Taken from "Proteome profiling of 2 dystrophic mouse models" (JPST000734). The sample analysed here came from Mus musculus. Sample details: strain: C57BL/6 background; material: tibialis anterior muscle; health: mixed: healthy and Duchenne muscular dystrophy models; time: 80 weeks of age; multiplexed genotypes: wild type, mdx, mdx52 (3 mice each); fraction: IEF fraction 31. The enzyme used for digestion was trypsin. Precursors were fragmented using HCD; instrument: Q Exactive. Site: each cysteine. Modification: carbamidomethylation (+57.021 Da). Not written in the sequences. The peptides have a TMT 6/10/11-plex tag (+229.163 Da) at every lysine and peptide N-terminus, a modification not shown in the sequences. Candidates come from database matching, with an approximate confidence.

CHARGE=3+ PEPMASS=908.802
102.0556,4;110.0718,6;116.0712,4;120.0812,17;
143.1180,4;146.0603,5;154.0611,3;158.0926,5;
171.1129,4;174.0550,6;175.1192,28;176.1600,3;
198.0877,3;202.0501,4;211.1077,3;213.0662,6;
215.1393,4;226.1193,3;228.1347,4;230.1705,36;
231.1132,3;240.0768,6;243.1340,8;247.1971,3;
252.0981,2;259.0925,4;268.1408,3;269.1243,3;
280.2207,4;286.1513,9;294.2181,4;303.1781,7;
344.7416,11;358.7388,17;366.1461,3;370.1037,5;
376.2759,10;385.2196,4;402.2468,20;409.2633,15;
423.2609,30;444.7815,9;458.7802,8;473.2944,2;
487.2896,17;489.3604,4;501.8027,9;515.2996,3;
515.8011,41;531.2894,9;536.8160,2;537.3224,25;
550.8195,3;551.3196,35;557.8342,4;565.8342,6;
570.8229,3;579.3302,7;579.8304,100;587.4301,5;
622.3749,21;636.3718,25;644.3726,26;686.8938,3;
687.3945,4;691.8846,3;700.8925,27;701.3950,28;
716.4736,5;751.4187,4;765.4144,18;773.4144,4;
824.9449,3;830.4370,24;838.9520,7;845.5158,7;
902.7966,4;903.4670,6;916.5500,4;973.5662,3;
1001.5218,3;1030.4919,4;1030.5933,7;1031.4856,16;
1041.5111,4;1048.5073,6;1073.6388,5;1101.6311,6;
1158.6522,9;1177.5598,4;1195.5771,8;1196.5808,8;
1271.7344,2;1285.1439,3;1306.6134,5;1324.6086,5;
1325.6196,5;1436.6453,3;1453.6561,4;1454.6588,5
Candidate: KEEAGGAGLEEFW(+31.99)GELEVQR, 90%
Formula: C114[13C]8H188N28[15N]2O40
Calculated monoisotopic mass: 2723.3808 Da
Share of listed intensity explained: 75%
Backbone bonds with an ion: 19 of 19
Source protein: Ryanodine receptor 1 (Ryr1, E9PZQ0)
Location: 4527-4546
Organism: Mus musculus
Precursor neutral mass: 2723.384 Da
Explained peaks:
ion	m/z
imm(E)	102.0556
imm(F)	120.0812
internal GL-CO	143.1180
y1-NH3	158.0926
internal GL	171.1129
y1	175.1192
internal LE-CO	215.1393
internal VQ	228.1347
tag ion	230.1705
internal LE	243.1340
internal EE	259.0925
y2-NH3	286.1513
b1^2	294.2181
y2	303.1781
b2^2	358.7388
internal FW(+31.99)	366.1461
y3-NH3	385.2196
y3	402.2468
b3^2	423.2609
b4^2	458.7802
b5^2	487.2896
b6^2	515.8011
y4	531.2894
b7^2	551.3196
b8-H2O^2	570.8229
b8^2	579.8304
b1	587.4301
b9^2	636.3718
y5	644.3726
b10-H2O^2	691.8846
b10^2	700.8925
b10^2 isotope	701.3950
b2	716.4736
b11^2	765.4144
y6	773.4144
y7	830.4370
b12^2	838.9520
b3	845.5158
prec-H2O^3	902.7966
b4	916.5500
b5	973.5662
y8-H2O	1030.4919
b6	1030.5933
y8-NH3	1031.4856
y8	1048.5073
a7	1073.6388
b7	1101.6311
b8	1158.6522
y9-H2O	1177.5598
y9	1195.5771
y9 isotope	1196.5808
b9	1271.7344
y10-H2O	1306.6134
y10	1324.6086
y10 isotope	1325.6196
y11-NH3	1436.6453
y11	1453.6561
y11 isotope	1454.6588